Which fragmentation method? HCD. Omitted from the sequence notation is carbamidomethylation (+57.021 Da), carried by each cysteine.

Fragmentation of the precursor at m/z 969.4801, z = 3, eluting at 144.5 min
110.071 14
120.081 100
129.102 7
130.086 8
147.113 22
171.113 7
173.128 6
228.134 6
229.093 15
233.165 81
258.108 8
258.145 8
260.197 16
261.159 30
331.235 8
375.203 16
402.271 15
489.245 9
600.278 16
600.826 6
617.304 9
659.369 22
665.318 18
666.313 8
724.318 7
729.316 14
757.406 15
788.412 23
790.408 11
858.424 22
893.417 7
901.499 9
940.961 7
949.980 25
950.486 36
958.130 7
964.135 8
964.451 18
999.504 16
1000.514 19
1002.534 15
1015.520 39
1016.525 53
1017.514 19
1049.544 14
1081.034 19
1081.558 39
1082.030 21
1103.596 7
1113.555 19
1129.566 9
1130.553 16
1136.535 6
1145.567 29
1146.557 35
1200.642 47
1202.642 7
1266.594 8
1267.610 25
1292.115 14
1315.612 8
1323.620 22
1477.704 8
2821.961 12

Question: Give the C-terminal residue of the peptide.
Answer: Lysine (K).

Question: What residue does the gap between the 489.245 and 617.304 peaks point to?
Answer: The gap comes to 128.059. The residue that fits is glutamine (Q), residue mass 128.059.

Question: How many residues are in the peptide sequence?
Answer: A total of 26 residues.

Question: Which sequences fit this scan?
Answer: FLNNQEYVLAHTEM(ox)PTTLEGAEAAIK (prob. 0.99)

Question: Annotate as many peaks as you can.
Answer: 147.113 y1 | 260.197 y2 | 331.235 y3 | 402.271 y4 | 659.369 y7 | 788.412 y8 | 901.499 y9 | 1002.534 y10 | 1103.596 y11 | 1200.642 y12 | 600.826 y12++ | 949.980 y18++ | 999.504 y19++ | 1081.034 y20++ | 1145.567 y21++ | 1323.620 y24++ | 261.159 b2 | 375.203 b3 | 489.245 b4 | 617.304 b5 | 129.102 y1-H2O | 130.086 y1-NH3 | 940.961 y18-H2O++ | 600.278 b5-NH3 | 729.316 b6-NH3 | 893.417 b15-H2O++ | 1315.612 b24-NH3++ | 233.165 a2 | 228.134 int(LN) | 229.093 int(NN) | 258.108 int(QE) | 110.071 Imm-H | 120.081 Imm-F | 950.486 y18++ isotope